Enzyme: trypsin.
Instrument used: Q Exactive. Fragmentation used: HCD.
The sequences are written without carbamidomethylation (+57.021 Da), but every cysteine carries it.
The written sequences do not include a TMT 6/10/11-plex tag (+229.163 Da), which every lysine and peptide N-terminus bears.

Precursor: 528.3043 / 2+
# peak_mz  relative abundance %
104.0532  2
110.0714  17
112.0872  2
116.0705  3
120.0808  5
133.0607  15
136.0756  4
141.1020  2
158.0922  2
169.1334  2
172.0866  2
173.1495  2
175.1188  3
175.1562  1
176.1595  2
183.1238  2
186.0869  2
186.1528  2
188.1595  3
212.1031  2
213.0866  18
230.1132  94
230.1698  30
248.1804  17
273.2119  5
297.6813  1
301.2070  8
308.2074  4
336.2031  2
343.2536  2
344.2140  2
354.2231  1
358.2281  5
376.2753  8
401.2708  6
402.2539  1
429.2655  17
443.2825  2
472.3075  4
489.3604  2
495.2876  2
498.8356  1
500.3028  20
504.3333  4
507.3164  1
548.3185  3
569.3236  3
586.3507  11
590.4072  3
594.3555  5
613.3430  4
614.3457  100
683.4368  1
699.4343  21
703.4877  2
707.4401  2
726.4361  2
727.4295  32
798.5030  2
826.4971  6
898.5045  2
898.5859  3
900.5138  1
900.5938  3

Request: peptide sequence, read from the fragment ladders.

The neutral mass calculated from the precursor m/z 528.3043 and charge 2+ is 1054.594 Da.

Series: b; read from: N-terminus; start: a proton (1.007):
b1 301.2070: +300.1997 = A with the terminal +229.16
b2 358.2281: +57.0211 = G
b3 429.2655: +71.0374 = A
b4 500.3028: +71.0373 = A
b5 614.3457: +114.0429 = N
b6 727.4295: +113.0838 = L/I
b7 826.4971: +99.0676 = V
Final b -> MH+ less water: 211.09 = a gap that could be N + P

From these steps alone: AGAANLV[211.09]. Mass does not tell L from I, so L stands for either.

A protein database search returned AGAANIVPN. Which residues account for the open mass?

PN accounts for the 211.09 gap (calc. 211.096).
Whole peptide: calculated 1054.597 Da, measured 1054.594.

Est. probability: 0.99
Fragment ions:
| m/z | ion |
|---|---|
| 133.0607 | y1 |
| 158.0922 | internal-AN-CO |
| 186.0869 | internal-AN |
| 212.1031 | y2-H2O |
| 213.0866 | y2-NH3 |
| 230.1132 | y2 |
| 230.1698 | tag ion |
| 273.2119 | a1 |
| 301.2070 | b1 |
| 358.2281 | b2 |
| 401.2708 | a3 |
| 429.2655 | b3 |
| 472.3075 | a4 |
| 500.3028 | b4 |
| 586.3507 | a5 |
| 614.3457 | b5 |
| 699.4343 | a6 |
| 727.4295 | b6 |
| 798.5030 | a7 |
| 826.4971 | b7 |